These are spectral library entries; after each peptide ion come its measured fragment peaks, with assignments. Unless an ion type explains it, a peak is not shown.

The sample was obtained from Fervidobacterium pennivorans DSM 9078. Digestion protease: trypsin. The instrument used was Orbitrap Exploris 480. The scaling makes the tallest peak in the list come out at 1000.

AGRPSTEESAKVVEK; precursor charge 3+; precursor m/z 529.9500
129.0665 / 59 [b2]
129.1021 / 1000 [y1-H2O]
130.0862 / 224 [y1-NH3]
147.1127 / 365 [y1]
258.1434 / 79 [y2-H2O]
268.1375 / 45 [b3-NH3]
276.1561 / 54 [y2]
285.1620 / 81 [b3]
341.1761 / 39 [b7-H2O^2]
371.7315 / 198 [y7-H2O^2]
375.2220 / 56 [y3]
380.7302 / 62 [y7^2]
386.2394 / 33 [int. SAKV]
414.6956 / 30 [b8^2]
416.2107 / 142 [int. ESAK]
469.2510 / 40 [b5]
474.2940 / 74 [y4]
523.9452 / 38 [prec-H2O^3]
552.2902 / 58 [b6-H2O]
570.2997 / 90 [b6]
598.3091 / 55 [b12-H2O^2]
598.8031 / 38 [b12-NH3^2]
602.3843 / 53 [y5]
607.3108 / 127 [b12^2]
656.8471 / 33 [b13^2]
671.3450 / 39 [a7]
673.4288 / 52 [y6]
699.3416 / 213 [b7]
721.3660 / 38 [b14^2]
760.4569 / 107 [y7]
828.3820 / 106 [b8]
889.5023 / 63 [y8]
897.4080 / 33 [b9-H2O]
915.4232 / 53 [b9]
958.4617 / 50 [a10]
986.4508 / 152 [b10]
1114.5420 / 29 [b11]
Confidence: 0.99

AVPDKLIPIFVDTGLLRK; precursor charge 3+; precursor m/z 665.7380
120.0808 / 1000 [imm(F)]
129.1022 / 567 [y1-H2O]
130.0865 / 78 [y1-NH3]
143.1179 / 968 [a2]
147.1126 / 195 [y1]
171.1127 / 353 [b2]
183.1491 / 223 [int. IP-CO]
185.0923 / 63 [int. PD-CO]
200.1397 / 52 [y3-NH3^2]
211.1441 / 160 [int. IP]
213.0867 / 105 [int. PD]
244.1301 / 53 [int. DK]
247.1439 / 143 [b5-H2O^2]
341.1826 / 235 [int. PDK]
344.2293 / 138 [y6^2]
358.2136 / 60 [int. PIF]
416.2968 / 53 [y3]
451.2794 / 67 [y8^2]
454.2670 / 320 [int. PDKL]
524.8080 / 78 [y9^2]
567.3514 / 417 [int. PDKLI]
572.3080 / 70 [int. PIFVD]
586.4027 / 180 [y5]
609.0356 / 155 [y16^3]
624.3660 / 59 [b6]
629.8785 / 226 [y11^2]
686.4239 / 94 [y12^2]
687.4507 / 442 [y6]
737.4576 / 112 [b7]
784.4659 / 53 [y7-H2O]
785.4597 / 52 [y7-NH3]
802.4783 / 636 [y7]
901.5468 / 376 [y8]
913.0497 / 56 [y16^2]
947.6001 / 75 [b9]
1048.6177 / 351 [y9]
1161.6942 / 65 [y10]
1258.7511 / 717 [y11]
Confidence: 0.99